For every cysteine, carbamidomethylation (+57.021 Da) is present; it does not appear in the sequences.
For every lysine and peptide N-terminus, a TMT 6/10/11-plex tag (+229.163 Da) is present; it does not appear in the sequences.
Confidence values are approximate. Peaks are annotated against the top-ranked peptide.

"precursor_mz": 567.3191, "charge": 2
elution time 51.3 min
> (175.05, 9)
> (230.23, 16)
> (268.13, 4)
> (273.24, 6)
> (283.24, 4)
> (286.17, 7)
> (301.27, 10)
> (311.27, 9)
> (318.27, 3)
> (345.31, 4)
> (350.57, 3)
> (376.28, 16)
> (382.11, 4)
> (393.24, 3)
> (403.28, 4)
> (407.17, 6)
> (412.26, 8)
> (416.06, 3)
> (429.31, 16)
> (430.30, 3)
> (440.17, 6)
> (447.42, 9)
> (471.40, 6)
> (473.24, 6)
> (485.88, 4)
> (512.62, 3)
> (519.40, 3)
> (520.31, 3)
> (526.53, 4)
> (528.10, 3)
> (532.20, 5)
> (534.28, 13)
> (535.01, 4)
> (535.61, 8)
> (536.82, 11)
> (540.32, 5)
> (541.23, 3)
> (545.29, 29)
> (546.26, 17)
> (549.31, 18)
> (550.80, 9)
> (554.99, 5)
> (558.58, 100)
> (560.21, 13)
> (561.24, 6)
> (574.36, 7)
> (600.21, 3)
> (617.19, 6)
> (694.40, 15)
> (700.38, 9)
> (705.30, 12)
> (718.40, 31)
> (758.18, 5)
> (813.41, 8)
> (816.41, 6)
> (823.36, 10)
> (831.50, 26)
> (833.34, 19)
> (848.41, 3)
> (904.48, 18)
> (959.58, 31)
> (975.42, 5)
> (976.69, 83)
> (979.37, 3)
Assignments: 175.05 (y1), 273.24 (a1), 286.17 (y2-NH3), 301.27 (b1), 412.26 (b2-NH3), 429.31 (b2), 430.30 (b2+i), 558.58 (prec-H2O(2+)), 560.21 (b3), 561.24 (b3+i), 574.36 (y5), 700.38 (b5-H2O), 705.30 (y6), 718.40 (b5), 813.41 (b6-H2O), 816.41 (y7-NH3), 831.50 (b6), 833.34 (y7), 959.58 (b7)
Shortlist:
* AQMGTLQR (prob. 0.99)
Modified residues: only the fixed ones | Chemical formula: C44[13C]4H85N14[15N]O14S | Precursor error: +1.0 ppm | Bond coverage: 6 of 7 | Protein match: Uncharacterized protein (PAPYR_5601, A0ABQ8UK89) | Taxon: Paratrimastix pyriformis | Residues the ladder does not order: G4-T5

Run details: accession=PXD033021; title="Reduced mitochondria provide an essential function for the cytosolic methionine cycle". The sample was sourced from Paratrimastix pyriformis. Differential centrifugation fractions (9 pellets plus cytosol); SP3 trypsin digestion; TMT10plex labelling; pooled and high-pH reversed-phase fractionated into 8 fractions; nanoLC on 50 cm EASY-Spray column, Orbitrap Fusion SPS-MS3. Sample conditions: material: cells; tmt channels: differential centrifugation subcellular fractions (LOPIT). Peptides were generated by digestion with trypsin. Instrument used: Orbitrap Fusion. Fragmentation used: CID. Fragment masses are of low resolution, good to about 0.5 m/z.